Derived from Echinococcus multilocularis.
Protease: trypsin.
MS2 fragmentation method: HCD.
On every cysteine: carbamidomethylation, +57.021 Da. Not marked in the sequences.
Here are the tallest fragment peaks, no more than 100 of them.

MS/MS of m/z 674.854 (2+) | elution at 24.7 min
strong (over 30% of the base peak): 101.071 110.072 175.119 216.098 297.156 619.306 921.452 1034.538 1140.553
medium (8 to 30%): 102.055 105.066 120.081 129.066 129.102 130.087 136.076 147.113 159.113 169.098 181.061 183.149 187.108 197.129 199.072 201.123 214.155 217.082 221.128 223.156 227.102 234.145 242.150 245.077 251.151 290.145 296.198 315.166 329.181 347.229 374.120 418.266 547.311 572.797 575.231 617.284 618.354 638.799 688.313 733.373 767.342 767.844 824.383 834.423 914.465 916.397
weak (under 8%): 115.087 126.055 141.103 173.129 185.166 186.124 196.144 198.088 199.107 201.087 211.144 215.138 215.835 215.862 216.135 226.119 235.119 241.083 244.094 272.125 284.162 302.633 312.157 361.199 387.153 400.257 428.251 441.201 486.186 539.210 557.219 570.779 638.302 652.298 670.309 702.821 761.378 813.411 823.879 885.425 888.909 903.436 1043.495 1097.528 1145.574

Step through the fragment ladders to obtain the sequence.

A neutral mass of 1347.693 Da follows from the precursor at m/z 674.854 with charge 2+.

y ions in order from the C-terminus, measured from water plus a proton (19.018):
y1 147.113: +128.095 = K
y2 234.145: +87.032 = S
y3 347.229: +113.084 = L/I
y4 418.266: +71.037 = A
y5 547.311: +129.045 = E
y 733.373: +186.062 = a gap that could be W, or A + D, or E + G
y 834.423: +101.050 = T
y 921.452: +87.029 = S
y 1034.538: +113.086 = L/I
MH+ exceeds the last y ion by 314.16, corresponding to a gap that could be K + W

b ladder, starting at 1.007 for a proton, read from the N-terminus:
b2 187.108: +186.101 = a gap that could be S + V
b3 315.166: +128.058 = Q
b4 428.251: +113.085 = L/I

So far the sequence reads (186.101 Da)QLST(186.062 Da)EALSK, with masses in place of the unread parts. L = Leu or Ile.

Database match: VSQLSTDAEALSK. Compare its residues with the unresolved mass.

- VS: calculated 186.100, observed 186.101
- DA: calculated 186.064, observed 186.062
The peptide's calculated mass is 1347.688 Da.

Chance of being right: 0.99
Peak assignments:
* 101.071 = Q immonium
* 102.055 = E immonium
* 129.102 = y1-H2O+
* 130.087 = y1-NH3+
* 147.113 = y1+
* 159.113 = a2+
* 169.098 = b2-H2O+
* 187.108 = b2+
* 216.135 = y2-H2O+
* 234.145 = y2+
* 272.125 = internal AEA
* 297.156 = b3-H2O+
* 315.166 = b3+
* 329.181 = internal SQL
* 347.229 = y3+
* 387.153 = internal DAEA
* 400.257 = y4-H2O+
* 418.266 = y4+
* 428.251 = b4+
* 547.311 = y5+
* 572.797 = y11-H2O++
* 733.373 = y7+
* 834.423 = y8+
* 903.436 = y9-H2O+
* 921.452 = y9+
* 1034.538 = y10+
* 1145.574 = y11-NH3+